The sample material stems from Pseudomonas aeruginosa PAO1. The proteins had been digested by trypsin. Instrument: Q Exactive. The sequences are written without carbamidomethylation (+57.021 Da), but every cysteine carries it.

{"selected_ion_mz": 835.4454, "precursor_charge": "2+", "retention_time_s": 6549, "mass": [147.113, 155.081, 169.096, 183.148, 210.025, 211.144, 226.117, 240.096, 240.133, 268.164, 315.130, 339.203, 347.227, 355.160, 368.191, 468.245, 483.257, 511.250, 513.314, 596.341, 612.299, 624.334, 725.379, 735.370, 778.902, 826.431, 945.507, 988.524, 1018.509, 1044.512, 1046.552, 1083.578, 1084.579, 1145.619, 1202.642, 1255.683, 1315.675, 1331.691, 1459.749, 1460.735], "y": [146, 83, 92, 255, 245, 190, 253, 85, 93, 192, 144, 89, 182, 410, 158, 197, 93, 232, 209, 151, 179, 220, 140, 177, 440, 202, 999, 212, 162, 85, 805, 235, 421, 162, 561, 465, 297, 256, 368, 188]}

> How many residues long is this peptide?
Length: 16 residues.

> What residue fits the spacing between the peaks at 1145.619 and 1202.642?
The two peaks differ by 57.023; this matches glycine (G), residue mass 57.021.

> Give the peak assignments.
* 147.113 = y1
* 155.081 = internal-PG
* 183.148 = a2
* 211.144 = b2
* 226.117 = internal-PGA
* 268.164 = b3
* 315.130 = internal-GAEG
* 339.203 = b4
* 347.227 = y3
* 355.160 = internal-PGAE
* 468.245 = b5
* 511.250 = internal-PGAEGV
* 596.341 = a7
* 624.334 = b7
* 725.379 = b8
* 735.370 = y6
* 778.902 = y15++
* 826.431 = parent-H2O++
* 945.507 = y8
* 1046.552 = y9
* 1145.619 = y10
* 1202.642 = y11
* 1331.691 = y12
* 1459.749 = y14

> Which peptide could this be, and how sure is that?
LPGAEGVTPICLDSLK [99%]

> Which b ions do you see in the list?
b2, b3, b4, b5, b7 and b8.